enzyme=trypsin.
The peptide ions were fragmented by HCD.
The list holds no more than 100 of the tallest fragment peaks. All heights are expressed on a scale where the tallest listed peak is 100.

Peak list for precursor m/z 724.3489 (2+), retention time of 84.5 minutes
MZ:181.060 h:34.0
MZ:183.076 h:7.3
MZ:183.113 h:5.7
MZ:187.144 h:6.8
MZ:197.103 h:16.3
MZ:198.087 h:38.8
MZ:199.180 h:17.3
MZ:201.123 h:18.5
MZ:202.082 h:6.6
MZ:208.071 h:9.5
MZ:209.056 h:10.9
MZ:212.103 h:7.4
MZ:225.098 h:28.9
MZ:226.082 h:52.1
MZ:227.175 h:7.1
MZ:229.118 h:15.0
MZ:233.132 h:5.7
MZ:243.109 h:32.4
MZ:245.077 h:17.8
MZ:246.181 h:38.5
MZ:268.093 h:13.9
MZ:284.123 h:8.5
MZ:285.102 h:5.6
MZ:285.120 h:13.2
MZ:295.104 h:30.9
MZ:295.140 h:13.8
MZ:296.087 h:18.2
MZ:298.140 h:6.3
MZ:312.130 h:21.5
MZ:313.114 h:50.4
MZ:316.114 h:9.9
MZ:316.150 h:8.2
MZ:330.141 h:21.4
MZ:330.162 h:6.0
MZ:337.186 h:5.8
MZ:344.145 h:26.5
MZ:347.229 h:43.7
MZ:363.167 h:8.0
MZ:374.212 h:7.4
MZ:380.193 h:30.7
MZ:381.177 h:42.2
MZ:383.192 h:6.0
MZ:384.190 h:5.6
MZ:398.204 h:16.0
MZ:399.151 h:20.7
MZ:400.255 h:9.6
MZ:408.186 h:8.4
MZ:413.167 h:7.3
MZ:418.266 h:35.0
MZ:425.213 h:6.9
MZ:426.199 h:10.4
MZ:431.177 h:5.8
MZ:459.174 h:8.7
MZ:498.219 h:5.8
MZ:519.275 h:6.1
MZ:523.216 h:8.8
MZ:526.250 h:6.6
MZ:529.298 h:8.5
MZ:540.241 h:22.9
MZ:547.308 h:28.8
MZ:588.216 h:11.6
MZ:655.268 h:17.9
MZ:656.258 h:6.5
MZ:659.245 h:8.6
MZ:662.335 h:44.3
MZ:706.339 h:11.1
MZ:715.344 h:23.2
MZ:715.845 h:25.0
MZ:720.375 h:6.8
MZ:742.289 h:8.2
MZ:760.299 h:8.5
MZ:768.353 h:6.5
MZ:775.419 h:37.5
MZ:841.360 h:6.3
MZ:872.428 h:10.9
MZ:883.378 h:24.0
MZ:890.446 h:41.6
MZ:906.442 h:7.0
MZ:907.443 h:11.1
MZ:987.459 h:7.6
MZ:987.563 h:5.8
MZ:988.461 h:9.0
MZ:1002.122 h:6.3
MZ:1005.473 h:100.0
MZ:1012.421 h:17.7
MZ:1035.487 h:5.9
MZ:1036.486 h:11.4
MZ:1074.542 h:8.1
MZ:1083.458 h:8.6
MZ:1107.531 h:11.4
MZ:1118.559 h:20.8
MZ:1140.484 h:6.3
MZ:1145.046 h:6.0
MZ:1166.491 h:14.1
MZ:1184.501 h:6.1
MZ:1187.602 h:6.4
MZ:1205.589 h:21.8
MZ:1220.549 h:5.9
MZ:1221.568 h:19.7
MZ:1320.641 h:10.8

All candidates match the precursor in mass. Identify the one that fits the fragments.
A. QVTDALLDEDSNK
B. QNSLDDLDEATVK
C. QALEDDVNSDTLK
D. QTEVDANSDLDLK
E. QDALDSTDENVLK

B (QNSLDDLDEATVK). Matches (b and y ions) = 1 for A, 12 for B, 0 for C, 0 for D and 0 for E.

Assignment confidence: 99%
Annotation: 183.11 [int SL-H2O], 201.12 [int SL], 202.08 [int NS], 225.10 [b2-H2O], 226.08 [b2-NH3], 229.12 [int LD], 243.11 [b2], 245.08 [int DE], 246.18 [y2], 298.14 [int SLD-H2O], 312.13 [b3-H2O], 313.11 [b3-NH3], 316.11 [int DEA], 316.15 [int SLD], 330.14 [b3], 344.15 [int LDD], 347.23 [y3], 400.26 [y4-H2O], 418.27 [y4], 425.21 [b4-H2O], 426.20 [b4-NH3], 431.18 [int SLDD], 459.17 [int DDLD], 529.30 [y5-H2O], 540.24 [b5-H2O], 547.31 [y5], 655.27 [b6-H2O], 656.26 [b6-NH3], 662.34 [y6], 715.34 [p-H2O++], 715.85 [p-H2O++ isotope], 768.35 [b7-H2O], 775.42 [y7], 872.43 [y8-H2O], 883.38 [b8-H2O], 890.45 [y8], 987.46 [y9-H2O], 988.46 [y9-H2O isotope], 1005.47 [y9], 1012.42 [b9-H2O], 1083.46 [b10-H2O], 1118.56 [y10], 1184.50 [b11-H2O], 1205.59 [y11]